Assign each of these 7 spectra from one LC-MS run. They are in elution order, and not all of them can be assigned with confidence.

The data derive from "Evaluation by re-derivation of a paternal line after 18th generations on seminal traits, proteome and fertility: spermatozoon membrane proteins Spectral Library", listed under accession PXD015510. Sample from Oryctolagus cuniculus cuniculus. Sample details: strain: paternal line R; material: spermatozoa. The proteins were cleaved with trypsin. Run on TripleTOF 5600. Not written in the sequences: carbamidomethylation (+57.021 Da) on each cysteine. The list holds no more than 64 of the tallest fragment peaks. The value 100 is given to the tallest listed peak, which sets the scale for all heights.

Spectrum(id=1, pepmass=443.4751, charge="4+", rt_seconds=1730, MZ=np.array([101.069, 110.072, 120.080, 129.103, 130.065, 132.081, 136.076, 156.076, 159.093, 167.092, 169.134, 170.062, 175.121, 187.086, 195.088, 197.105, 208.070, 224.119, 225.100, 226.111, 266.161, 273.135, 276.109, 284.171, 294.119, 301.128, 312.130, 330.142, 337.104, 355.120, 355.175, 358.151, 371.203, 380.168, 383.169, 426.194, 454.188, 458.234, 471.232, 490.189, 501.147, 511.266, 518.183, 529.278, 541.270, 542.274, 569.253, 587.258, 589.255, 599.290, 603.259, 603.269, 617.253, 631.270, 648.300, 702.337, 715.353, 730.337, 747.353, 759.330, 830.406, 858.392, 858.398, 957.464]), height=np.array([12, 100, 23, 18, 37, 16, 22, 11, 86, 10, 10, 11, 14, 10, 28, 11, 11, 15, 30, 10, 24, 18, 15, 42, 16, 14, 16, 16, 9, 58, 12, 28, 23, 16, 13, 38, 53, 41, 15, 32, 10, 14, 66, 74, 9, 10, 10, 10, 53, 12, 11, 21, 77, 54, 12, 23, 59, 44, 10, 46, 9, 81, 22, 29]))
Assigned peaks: Imm-H at 110.072; y1-H2O at 129.103; Imm-Y at 136.076; Imm-W at 159.093; internal GH-CO at 167.092; internal GH at 195.088; internal SH-CO at 197.105; internal SH at 225.100; y2-H2O at 266.161; internal HY-CO at 273.135; y2 at 284.171; internal SSH-H2O at 294.119; internal HY at 301.128; internal SSH at 312.130; internal CGH at 355.120; internal GHY at 358.151; y3 at 371.203; internal ASSH at 383.169; a4 at 426.194; b4 at 454.188; y4 at 458.234; y5-H2O at 511.266; internal CGHY at 518.183; y5 at 529.278; internal HYIQ at 542.274; a5 at 589.255; b5 at 617.253; a6 at 702.337; y6 at 715.353; b6 at 730.337; b7 at 858.392; b8 at 957.464
Leading candidate: VCGHYIQVVWASSHK, probability 99%
Calculated mass: 1769.8672 Da
Precursor error: +2.3 ppm
Bonds covered: 10 of 14
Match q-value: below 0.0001
Protein match: SCP domain-containing protein (LOC100355031, A0A5F9CX95)
Position in protein: 134-148

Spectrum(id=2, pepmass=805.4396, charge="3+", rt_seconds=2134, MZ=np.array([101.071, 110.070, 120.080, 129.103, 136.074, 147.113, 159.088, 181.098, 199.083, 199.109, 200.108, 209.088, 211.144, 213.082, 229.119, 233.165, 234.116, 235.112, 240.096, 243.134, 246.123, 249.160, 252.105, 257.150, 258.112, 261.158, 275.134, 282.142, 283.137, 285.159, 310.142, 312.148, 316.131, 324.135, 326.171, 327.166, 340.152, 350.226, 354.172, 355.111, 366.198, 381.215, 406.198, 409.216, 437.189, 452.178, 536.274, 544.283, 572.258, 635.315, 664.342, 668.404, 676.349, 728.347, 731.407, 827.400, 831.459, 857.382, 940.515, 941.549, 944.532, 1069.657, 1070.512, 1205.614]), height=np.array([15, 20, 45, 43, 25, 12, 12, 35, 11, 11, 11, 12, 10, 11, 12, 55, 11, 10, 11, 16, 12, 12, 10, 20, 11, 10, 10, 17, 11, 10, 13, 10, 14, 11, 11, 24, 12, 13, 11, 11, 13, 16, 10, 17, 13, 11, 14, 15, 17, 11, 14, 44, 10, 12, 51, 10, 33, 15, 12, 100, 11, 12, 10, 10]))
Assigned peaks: Imm-Q at 101.071; Imm-H at 110.070; Imm-Y at 136.074; internal YLE at 406.198; b5 at 536.274; b6 at 664.342; y7 at 731.407; b7 at 827.400; y9 at 941.549; y10 at 1069.657
Leading candidate: VLHGEQYLELYKPLPTSGTLR, probability 90%
Calculated mass: 2413.3005 Da
Precursor error: -1.5 ppm
Bonds covered: 6 of 20
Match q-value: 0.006
Protein match: Peroxisomal multifunctional enzyme type 2 (HSD17B4, G1T060)
Position in protein: 404-424

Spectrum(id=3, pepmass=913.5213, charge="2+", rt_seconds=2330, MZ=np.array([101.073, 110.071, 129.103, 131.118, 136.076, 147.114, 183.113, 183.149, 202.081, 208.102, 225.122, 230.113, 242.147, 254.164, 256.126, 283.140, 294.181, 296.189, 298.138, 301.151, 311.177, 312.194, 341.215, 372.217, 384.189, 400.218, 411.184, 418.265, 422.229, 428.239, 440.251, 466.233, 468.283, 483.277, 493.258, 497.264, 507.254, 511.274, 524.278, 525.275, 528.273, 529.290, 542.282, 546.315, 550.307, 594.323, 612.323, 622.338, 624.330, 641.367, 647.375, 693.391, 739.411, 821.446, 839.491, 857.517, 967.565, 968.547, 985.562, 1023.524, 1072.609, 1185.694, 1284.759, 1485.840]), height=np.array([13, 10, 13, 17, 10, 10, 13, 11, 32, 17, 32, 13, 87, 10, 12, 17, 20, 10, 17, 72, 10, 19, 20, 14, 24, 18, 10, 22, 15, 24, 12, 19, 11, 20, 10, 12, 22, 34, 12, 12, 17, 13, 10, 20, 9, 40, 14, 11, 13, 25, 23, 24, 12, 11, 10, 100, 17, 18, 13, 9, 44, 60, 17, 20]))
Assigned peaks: y1-H2O at 129.103; y1 at 147.114; internal SN at 202.081; b2-NH3 at 225.122; internal TQ at 230.113; b2 at 242.147; internal VSN-H2O at 283.140; internal PLT-H2O at 294.181; internal VSN at 301.151; internal PLT at 312.194; b3 at 341.215; internal VSNV at 400.218; y4 at 418.265; internal QPLT at 440.251; b5-H2O at 524.278; b5-NH3 at 525.275; y5-NH3 at 529.290; y5 at 546.315; b6-NH3 at 624.330; b6 at 641.367; y6 at 647.375; y8-H2O at 839.491; y8 at 857.517; y9-H2O at 967.565; y9-NH3 at 968.547; y9 at 985.562; y10 at 1072.609; y11 at 1185.694; y12 at 1284.759; y14 at 1485.840
Leading candidate: LQVSNVLSQPLTQATVK, probability 99%
Calculated mass: 1825.0309 Da
Precursor error: -1.6 ppm
Bonds covered: 11 of 16
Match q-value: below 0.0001
Protein match: Dolichyl-diphosphooligosaccharide--protein glycosyltransferase subunit 2 (RPN2, A0A5F9CCA2)
Position in protein: 290-306

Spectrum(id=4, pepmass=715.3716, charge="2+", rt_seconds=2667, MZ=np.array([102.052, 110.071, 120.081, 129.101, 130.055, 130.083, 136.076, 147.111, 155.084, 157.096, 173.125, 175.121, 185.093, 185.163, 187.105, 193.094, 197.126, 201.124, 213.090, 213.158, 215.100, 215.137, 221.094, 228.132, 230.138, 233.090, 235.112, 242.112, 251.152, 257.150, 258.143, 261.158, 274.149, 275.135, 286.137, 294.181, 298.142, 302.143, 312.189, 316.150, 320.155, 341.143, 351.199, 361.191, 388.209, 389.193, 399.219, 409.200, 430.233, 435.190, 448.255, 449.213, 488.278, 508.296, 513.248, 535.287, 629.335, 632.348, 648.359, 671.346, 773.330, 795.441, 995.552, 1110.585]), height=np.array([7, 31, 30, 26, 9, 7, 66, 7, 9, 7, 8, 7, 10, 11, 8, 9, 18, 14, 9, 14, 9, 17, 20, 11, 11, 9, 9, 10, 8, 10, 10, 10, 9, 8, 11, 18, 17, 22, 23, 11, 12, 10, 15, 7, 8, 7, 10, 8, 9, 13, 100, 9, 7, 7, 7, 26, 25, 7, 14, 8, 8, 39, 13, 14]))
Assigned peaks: Imm-F at 120.081; y1-H2O at 129.101; Imm-Y at 136.076; y1 at 147.111; internal GV at 157.096; internal SP at 185.093; a2 at 193.094; internal SI at 201.124; b2 at 221.094; internal SPG at 242.112; internal IF at 261.158; y2 at 294.181; internal DSI-H2O at 298.142; internal DSI at 316.150; b3 at 320.155; y3 at 351.199; b4 at 435.190; y4 at 448.255; y5 at 535.287; y6 at 648.359; y7 at 795.441; y9 at 995.552; y10 at 1110.585
Leading candidate: YGVDSIFLSPGFK, probability 99%
Calculated mass: 1428.7289 Da
Precursor error: -0.2 ppm
Bonds covered: 10 of 12
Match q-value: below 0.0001
Protein match: Peptidase S1 domain-containing protein (LOC100340360, G1TRX0)
Position in protein: 193-205

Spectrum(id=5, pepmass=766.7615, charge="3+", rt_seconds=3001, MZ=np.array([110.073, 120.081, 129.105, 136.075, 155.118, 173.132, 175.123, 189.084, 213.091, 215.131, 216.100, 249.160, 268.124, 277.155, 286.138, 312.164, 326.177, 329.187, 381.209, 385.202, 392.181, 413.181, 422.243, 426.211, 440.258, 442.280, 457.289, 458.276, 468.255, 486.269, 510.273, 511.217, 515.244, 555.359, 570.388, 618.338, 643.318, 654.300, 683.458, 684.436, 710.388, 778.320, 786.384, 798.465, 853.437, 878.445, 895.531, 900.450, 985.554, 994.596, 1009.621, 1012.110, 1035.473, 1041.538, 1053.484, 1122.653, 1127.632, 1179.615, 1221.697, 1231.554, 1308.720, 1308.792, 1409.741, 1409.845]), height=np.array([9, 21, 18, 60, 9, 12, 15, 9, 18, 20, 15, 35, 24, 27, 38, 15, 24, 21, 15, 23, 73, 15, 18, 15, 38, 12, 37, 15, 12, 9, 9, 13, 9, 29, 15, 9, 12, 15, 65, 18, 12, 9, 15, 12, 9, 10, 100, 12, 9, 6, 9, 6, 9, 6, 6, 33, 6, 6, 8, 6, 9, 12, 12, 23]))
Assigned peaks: Imm-Y at 136.075; a2 at 249.160; b2 at 277.155; internal PST at 286.138; b3 at 392.181; y4-NH3 at 440.258; y4 at 457.289; y6 at 683.458; y8 at 895.531; y10 at 1122.653
Leading candidate: YLDLPSTVTSVNIPDLLPGRK, probability 90%
Calculated mass: 2297.2631 Da
Precursor error: -0.2 ppm
Bonds covered: 6 of 20
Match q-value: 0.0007
Protein match: Fibronectin (FN1, Q28749)
Position in protein: 715-735

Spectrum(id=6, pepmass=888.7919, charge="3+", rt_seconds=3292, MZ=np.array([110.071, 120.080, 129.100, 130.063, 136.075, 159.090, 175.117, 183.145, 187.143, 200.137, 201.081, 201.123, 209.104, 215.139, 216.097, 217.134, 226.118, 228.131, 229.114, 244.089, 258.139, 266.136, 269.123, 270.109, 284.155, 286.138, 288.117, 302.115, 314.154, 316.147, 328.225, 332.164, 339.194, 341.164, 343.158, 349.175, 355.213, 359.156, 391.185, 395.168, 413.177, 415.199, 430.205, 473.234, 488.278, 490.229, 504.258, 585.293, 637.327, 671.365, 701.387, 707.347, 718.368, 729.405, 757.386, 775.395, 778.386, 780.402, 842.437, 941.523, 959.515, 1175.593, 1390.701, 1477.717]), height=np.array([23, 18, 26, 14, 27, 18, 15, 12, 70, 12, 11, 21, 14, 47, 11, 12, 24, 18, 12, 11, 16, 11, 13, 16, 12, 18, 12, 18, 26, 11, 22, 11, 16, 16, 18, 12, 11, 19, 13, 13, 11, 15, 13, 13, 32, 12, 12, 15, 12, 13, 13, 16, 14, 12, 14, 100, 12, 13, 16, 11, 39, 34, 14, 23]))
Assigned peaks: Imm-W at 159.090; y1 at 175.117; a2 at 187.143; b2 at 215.139; internal SEA-H2O at 270.109; internal SEA at 288.117; internal IMS-H2O at 314.154; b3 at 328.225; internal IMS at 332.164; internal GTEA at 359.156; internal LWD at 415.199; y4 at 488.278; y6 at 718.368; y7-H2O at 757.386; y7 at 775.395; b14-NH3++ at 780.402; y9-H2O at 941.523; y9 at 959.515; y11 at 1175.593; y13 at 1390.701; y14 at 1477.717
Leading candidate: TIIMSLWDKVSSQSEAIGTEALER, probability 90%
Calculated mass: 2663.3476 Da
Precursor error: +2.3 ppm
Bonds covered: 10 of 23
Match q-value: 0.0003

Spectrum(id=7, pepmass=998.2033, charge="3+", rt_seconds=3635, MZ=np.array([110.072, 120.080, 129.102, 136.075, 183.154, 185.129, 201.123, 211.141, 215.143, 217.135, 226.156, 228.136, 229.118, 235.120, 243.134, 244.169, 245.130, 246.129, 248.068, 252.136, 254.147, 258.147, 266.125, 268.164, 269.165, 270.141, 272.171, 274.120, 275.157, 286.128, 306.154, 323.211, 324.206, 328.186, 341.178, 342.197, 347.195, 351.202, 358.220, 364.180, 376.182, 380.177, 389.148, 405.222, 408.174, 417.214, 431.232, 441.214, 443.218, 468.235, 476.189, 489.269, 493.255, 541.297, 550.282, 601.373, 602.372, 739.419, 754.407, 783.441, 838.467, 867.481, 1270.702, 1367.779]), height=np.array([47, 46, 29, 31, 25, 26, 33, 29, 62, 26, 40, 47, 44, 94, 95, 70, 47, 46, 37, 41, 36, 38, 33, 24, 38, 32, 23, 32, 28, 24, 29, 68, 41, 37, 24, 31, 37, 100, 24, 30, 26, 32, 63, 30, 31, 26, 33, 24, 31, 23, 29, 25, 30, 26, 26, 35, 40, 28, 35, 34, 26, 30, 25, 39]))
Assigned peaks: Imm-H at 110.072; Imm-F at 120.080; y1-H2O at 129.102; b2 at 185.129; a3 at 244.169; b3-H2O at 254.147; y2-H2O at 258.147; y3 at 347.195; y14-H2O++ at 739.419; y12 at 1270.702; y13 at 1367.779
Leading candidate: IASCLDVLDLFLHQPHAVLGSFVLAEK, probability 60% / anything else, probability 40%